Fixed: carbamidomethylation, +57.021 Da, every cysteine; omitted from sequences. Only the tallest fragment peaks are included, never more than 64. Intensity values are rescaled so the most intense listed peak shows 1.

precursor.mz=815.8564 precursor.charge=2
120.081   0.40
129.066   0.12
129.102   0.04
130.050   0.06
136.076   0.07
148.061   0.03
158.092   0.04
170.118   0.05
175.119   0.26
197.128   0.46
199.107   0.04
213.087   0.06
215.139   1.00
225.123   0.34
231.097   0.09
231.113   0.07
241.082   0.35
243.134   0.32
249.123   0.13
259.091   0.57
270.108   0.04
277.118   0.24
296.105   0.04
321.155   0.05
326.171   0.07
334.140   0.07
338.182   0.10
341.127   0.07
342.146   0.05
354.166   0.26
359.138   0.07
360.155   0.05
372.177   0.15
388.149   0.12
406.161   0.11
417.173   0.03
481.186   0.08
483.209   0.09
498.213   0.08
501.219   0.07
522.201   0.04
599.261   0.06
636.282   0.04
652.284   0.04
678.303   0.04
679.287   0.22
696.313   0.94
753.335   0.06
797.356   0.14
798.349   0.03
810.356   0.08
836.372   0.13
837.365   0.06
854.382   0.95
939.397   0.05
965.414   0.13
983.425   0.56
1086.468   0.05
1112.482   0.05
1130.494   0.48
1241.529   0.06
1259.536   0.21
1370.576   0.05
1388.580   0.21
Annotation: {"y1 +R": 175.119, "y2 +Y": 338.182, "y3 +C": 498.213, "y4 +T": 599.261, "y5 +P": 696.313, "y6 +T": 797.356, "y7 +G": 854.382, "y8 +E": 983.425, "y9 +F": 1130.494, "y10 +E": 1259.536, "y11 +E": 1388.580, "b2 +EI": 243.134, "b3 +E": 372.177, "b4 +E": 501.219, "y1-17": 158.092, "y2-17": 321.155, "y3-17": 481.186, "y5-18": 678.303, "y5-17": 679.287, "y7-18": 836.372, "y8-18": 965.414, "y9-18": 1112.482, "y10-18": 1241.529, "y11-18": 1370.576, "b2-18": 225.123, "b3-18": 354.166, "b4-18": 483.209, "a2": 215.139, "internal TP": 199.107, "internal EE-28": 231.097, "internal EE-18": 241.082, "internal EF-28": 249.123, "internal EE": 259.091, "internal EF": 277.118, "internal FEG": 334.140, "internal PTC-18": 341.127, "internal PTC": 359.138, "internal EEF-18": 388.149, "internal EEF": 406.161, "internal PTCY": 522.201, "imm. F": 120.081, "imm. Y": 136.076}
What it could be:
  EIEEFEGTPTCYR (prob. 0.99)
Theoretical neutral mass: 1629.6981 Da
Precursor error: +0.1 ppm
Explained intensity: 86%
Bonds covered: 11 of 12
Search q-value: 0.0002
From protein: Outer membrane hemin-binding protein A (TDE_2056, Q73L10)
Organism: Treponema denticola
Measured neutral mass: 1629.698 Da

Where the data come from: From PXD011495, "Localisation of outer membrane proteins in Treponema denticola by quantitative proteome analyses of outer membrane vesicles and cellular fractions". Organism of origin: Treponema denticola ATCC 35405. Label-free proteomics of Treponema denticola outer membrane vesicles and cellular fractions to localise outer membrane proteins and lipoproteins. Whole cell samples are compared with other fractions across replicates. Sample conditions: strain: ATCC 35405. Proteolysis was carried out with trypsin. Spectra from Q Exactive.